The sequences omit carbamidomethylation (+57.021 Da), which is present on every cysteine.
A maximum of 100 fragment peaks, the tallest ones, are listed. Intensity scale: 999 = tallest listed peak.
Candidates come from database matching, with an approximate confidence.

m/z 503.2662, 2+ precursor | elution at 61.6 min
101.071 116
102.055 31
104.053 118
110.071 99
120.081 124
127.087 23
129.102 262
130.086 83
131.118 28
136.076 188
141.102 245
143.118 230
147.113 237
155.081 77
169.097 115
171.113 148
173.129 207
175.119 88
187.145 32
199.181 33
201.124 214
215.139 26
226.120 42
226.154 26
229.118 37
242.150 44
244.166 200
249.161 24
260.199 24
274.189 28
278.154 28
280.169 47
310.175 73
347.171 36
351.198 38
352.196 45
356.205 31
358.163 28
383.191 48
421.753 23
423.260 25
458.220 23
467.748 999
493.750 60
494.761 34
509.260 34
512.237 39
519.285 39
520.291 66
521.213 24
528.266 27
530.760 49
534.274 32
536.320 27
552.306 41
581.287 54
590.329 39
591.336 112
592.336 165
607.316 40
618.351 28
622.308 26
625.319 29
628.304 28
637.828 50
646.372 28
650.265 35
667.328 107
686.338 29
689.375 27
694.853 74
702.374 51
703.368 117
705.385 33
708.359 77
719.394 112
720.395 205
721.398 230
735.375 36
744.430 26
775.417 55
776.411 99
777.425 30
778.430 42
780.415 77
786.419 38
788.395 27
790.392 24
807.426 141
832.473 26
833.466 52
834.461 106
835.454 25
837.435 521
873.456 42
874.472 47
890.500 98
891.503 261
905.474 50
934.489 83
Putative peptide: APGLDELYK
Match confidence: 99%
Mods: none; Chemical formula: C46H72N10O15; Calculated monoisotopic mass: 1004.5179 Da; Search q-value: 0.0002; Measured neutral mass: 1004.518 Da
Identified fragments: 102.055 is immonium E | 129.102 is y1-H2O | 130.086 is y1-NH3 | 136.076 is immonium Y | 141.102 is a2 | 147.113 is y1 | 169.097 is b2 | 226.120 is b3 | 310.175 is y2 | 358.163 is int(LDE) | 383.191 is int(PGLD) | 423.260 is y3 | 467.748 is y8²⁺ | 512.237 is int(PGLDE) | 552.306 is y4 | 625.319 is int(PGLDEL) | 667.328 is y5 | 780.415 is y6 | 837.435 is y7 | 934.489 is y8

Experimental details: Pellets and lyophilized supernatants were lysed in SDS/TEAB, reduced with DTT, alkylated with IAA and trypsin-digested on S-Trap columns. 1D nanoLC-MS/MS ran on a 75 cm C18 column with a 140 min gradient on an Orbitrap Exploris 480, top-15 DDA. The proteins had been digested by trypsin. Fragmentation: HCD; instrument: Orbitrap Exploris 480.